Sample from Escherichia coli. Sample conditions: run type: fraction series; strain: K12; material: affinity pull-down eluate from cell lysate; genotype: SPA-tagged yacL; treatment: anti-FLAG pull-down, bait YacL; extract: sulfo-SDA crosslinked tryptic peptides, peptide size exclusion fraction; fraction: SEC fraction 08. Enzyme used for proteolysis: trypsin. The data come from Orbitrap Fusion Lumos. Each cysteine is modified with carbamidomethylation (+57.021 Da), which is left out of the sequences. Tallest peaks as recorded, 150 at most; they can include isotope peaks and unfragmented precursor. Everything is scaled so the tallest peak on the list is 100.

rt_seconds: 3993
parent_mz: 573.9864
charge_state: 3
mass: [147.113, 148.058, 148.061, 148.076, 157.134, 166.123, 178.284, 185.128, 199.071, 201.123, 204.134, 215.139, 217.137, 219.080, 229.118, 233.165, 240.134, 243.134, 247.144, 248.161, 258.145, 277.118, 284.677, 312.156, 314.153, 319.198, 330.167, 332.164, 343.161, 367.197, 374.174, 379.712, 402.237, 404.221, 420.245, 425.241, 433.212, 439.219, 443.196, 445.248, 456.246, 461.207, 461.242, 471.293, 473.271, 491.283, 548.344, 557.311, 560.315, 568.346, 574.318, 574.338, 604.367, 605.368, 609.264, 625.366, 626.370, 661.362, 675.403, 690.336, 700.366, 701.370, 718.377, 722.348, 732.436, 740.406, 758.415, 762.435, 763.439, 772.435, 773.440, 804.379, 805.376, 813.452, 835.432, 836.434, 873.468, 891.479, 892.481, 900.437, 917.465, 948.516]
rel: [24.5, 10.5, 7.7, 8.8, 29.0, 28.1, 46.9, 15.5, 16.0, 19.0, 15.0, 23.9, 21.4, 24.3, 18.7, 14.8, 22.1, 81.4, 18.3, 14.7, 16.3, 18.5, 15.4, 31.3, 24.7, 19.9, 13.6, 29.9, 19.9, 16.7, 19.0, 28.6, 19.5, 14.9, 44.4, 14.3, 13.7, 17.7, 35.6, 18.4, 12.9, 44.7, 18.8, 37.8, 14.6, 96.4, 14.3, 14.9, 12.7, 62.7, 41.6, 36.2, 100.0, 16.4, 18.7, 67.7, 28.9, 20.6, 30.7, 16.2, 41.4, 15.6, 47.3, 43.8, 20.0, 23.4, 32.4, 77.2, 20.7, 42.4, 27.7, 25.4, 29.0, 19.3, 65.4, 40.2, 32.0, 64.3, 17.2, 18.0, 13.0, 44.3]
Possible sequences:
  GDALDHLLIFGPPGLGK [99%]
Mods: none | Calculated mass: 1718.9356 Da | Bond coverage: 9 of 16 | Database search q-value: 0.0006 | Organism: Escherichia coli
What each peak is: 147.113 y1, 204.134 y2, 284.677 y6++, 471.293 y5, 568.346 y6, 609.264 b6, 625.366 y7, 626.370 y7 isotope, 722.348 b7, 772.435 y8, 773.440 y8 isotope, 835.432 b8, 836.434 b8 isotope, 948.516 b9